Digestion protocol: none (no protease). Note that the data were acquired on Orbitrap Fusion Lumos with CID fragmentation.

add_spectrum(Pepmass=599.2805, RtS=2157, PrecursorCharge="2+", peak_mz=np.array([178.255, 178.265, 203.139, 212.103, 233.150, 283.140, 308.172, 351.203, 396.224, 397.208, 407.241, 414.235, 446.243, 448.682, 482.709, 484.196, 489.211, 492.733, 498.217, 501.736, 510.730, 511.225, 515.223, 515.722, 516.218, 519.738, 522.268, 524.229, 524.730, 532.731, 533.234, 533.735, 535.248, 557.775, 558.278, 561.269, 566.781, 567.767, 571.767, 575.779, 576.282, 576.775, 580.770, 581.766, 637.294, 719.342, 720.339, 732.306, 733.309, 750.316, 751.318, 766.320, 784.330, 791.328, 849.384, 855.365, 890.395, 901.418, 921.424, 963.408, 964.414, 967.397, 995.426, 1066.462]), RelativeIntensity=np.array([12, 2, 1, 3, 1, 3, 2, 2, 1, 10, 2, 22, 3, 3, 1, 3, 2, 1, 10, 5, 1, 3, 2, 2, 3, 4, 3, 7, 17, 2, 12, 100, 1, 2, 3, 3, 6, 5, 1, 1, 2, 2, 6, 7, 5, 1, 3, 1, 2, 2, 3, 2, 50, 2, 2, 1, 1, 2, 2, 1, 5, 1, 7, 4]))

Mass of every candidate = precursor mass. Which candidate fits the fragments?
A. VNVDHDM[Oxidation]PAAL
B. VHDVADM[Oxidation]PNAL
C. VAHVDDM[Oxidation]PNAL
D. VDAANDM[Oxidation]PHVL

Answer: C
b and y ions matched to peaks: 7 for A, 10 for B, 14 for C and 4 for D.

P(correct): 0.99
Labelled peaks:
- 203.14: y2
- 414.24: y4
- 561.27: y5
- 791.33: y7
- 890.40: y8
- 308.17: b3
- 407.24: b4
- 522.27: b5
- 637.29: b6
- 784.33: b7
- 995.43: b9
- 498.22: b9^2+
- 1066.46: b10
- 533.74: b10^2+
- 396.22: y4-H2O
- 397.21: y4-NH3
- 766.32: b7-H2O
- 489.21: b9-H2O^2+
- 524.73: b10-H2O^2+
- 212.10: int(PN)
- 283.14: int(PNA)